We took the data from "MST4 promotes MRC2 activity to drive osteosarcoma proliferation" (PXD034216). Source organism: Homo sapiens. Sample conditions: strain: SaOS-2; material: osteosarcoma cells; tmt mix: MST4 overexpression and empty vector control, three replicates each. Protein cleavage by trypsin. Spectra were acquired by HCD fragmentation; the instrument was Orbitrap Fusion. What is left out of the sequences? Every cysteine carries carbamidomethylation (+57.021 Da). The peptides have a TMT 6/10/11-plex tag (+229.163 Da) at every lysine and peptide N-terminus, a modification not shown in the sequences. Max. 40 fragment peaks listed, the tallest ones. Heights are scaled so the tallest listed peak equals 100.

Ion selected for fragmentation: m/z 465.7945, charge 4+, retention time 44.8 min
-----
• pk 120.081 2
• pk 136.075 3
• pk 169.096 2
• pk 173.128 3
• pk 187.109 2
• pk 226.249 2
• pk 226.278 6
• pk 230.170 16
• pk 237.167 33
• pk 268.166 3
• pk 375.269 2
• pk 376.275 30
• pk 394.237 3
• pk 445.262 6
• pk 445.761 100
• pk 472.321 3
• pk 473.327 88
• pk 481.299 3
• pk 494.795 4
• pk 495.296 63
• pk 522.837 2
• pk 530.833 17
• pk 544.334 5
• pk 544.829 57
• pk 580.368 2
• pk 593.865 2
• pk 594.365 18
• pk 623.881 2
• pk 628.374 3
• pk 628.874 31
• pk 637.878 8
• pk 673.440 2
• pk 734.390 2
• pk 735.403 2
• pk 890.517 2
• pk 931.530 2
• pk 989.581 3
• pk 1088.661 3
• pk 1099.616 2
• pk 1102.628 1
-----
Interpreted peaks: y1 +K at 376.275, y2 +P at 473.327, y2²⁺ at 237.167, y4 +SL at 673.440, b4 at 890.517, b4²⁺ at 445.761, b5 +V at 989.581, b5²⁺ at 495.296, b6 +V at 1088.661, b6²⁺ at 544.829, b7²⁺ +V at 594.365, b8²⁺ +S at 637.878, b8-H2O²⁺ at 628.874, internal VS-H2O at 169.096, internal VS at 187.109, cleaved tag at 230.170
Leading candidate: MKGDVVVSLPK
How sure: 99%
Alternatives: none close
Mass error: -1.8 ppm
Share of listed intensity explained: 85%
Backbone bonds with an ion: 7 of 10
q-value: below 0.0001
Source protein: Neuroblast differentiation-associated protein AHNAK (AHNAK, Q09666)
Protein's organism: Homo sapiens